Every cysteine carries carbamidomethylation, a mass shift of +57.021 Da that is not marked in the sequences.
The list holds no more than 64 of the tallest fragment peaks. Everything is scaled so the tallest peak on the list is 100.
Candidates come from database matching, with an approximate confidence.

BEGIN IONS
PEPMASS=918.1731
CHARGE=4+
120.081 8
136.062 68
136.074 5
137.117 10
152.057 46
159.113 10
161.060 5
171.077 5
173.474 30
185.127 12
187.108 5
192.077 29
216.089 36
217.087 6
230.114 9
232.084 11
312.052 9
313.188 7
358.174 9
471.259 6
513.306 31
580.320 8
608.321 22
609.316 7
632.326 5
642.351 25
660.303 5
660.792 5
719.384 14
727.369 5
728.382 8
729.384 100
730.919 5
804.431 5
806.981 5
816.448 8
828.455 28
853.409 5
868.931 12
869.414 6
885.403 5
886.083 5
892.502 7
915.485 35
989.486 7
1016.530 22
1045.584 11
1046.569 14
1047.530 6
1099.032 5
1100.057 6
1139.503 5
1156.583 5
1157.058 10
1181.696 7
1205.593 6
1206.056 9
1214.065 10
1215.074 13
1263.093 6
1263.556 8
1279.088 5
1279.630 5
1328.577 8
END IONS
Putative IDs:
* TQQLHPVLQK(+8)PS(ph)VFGNDSDDDDETSVSESLQR(+10), likely
* TQQLHPVLQK(+8)PSVFGNDS(ph)DDDDETSVSESLQR(+10), long shot
Precursor neutral mass: 3668.663 Da
Ions assigned (first sequence): 729.38 -> y6, 915.49 -> y8, 513.31 -> y4, 828.46 -> y7, 642.35 -> y5, 608.32 -> b5, 1016.53 -> y9, 185.13 -> y1, 1045.58 -> b9, 1214.07 -> b22-H3PO4²⁺, 159.11 -> int. SV-CO, 230.11 -> b2, 358.17 -> b3, 120.08 -> imm(F), 580.32 -> a5, 989.49 -> b17²⁺, 313.19 -> y2, 609.32 -> b5 M+1, 1181.70 -> b10, 471.26 -> b4, 217.09 -> int. SE, 885.40 -> b23³⁺, 187.11 -> int. SV, 1156.58 -> b21-H3PO4²⁺, 1099.03 -> b20-H3PO4²⁺, 804.43 -> b7

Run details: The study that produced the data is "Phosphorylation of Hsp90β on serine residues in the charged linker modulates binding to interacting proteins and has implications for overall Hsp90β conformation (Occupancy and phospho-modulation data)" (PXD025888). Biological source: Homo sapiens. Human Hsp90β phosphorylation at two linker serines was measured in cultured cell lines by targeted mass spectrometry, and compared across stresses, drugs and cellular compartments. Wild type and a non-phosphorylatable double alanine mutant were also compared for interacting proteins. Data were collected on Orbitrap Fusion.